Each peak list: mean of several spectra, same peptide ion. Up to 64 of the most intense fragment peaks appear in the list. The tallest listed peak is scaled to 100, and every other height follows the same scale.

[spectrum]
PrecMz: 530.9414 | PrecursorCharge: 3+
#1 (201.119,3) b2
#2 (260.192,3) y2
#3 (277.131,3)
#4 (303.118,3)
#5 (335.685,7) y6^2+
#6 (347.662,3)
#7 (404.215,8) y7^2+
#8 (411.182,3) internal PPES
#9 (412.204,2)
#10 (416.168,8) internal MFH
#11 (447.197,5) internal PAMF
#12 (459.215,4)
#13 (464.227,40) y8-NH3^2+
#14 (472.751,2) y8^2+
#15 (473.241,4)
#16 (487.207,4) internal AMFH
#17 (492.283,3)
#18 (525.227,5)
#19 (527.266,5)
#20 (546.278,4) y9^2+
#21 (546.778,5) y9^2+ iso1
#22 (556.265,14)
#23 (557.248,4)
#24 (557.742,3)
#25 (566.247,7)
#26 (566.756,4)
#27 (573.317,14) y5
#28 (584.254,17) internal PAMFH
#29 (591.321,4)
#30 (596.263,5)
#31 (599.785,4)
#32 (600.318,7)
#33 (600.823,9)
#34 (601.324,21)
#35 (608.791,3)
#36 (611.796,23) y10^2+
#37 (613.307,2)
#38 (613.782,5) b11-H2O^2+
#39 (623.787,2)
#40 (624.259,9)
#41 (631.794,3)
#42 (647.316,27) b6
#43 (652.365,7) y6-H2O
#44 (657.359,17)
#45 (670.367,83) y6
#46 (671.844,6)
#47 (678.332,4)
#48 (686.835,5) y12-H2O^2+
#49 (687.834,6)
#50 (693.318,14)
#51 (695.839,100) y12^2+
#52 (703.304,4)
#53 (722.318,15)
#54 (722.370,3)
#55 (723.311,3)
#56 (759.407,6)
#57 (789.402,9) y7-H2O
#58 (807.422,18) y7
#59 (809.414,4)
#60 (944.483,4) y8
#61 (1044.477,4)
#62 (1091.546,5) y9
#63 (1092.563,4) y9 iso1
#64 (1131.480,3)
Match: SIPAMFHHPPESLK
Probability: 99%
Modified residues: none
Molecular formula: C73H111N19O19S
Monoisotopic mass: 1589.8024 Da
Share of listed intensity explained: 65%
Backbone bonds with an ion: 8 of 13
Order not shown by the fragments: S1-I2, P3-A4, P10-S12, L13-K14

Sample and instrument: Material from Zea mays was analysed. Fragmentation | CID.